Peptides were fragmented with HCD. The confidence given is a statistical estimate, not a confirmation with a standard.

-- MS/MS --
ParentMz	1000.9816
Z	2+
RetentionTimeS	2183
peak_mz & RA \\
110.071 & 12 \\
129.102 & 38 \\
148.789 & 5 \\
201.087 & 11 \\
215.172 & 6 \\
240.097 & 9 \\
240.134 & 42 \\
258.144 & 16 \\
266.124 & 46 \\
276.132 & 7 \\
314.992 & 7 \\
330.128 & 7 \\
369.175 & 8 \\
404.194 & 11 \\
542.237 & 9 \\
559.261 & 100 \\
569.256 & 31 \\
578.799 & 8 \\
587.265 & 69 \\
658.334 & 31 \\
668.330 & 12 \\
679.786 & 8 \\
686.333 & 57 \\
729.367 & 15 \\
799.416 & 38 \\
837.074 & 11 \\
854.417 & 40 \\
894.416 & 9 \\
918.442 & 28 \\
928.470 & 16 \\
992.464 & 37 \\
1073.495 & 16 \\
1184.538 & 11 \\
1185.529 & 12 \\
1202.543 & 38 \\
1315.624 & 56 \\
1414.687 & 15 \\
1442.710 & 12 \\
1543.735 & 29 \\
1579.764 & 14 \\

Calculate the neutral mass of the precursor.
Using (m/z − 1.00728) × 2, the mass is 1999.949 Da.

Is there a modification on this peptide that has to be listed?
Nope.

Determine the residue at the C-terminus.
Residue: phenylalanine (F).

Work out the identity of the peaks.
559.261 y4, 658.334 y5, 729.367 y6, 1073.495 y9, 1202.543 y10, 1315.624 y11, 1414.687 y12, 1543.735 y13, 201.087 b2, 330.128 b3, 587.265 b5, 686.333 b6, 799.416 b7, 928.470 b8, 1442.710 b13, 1579.764 b14, 854.417 b15^2, 918.442 b16^2, 276.132 y2-H2O, 404.194 y3-H2O, 542.237 y4-NH3, 1184.538 y10-H2O, 1185.529 y10-NH3, 569.256 b5-H2O, 668.330 b6-H2O, 992.464 parent-NH3^2, 240.134 int. EK-H2O, 258.144 int. EK, 266.124 int. HQ, 110.071 imm H

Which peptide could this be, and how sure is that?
{"AEEKEVIENTEAVHQQF": "very strong, 99%"}

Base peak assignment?
m/z 559.261 represents y4, namely the last 4 residues (HQQF), charge 1+.

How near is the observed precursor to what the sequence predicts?
By calculation the m/z is 1000.9816, which means an error of 0.0 ppm.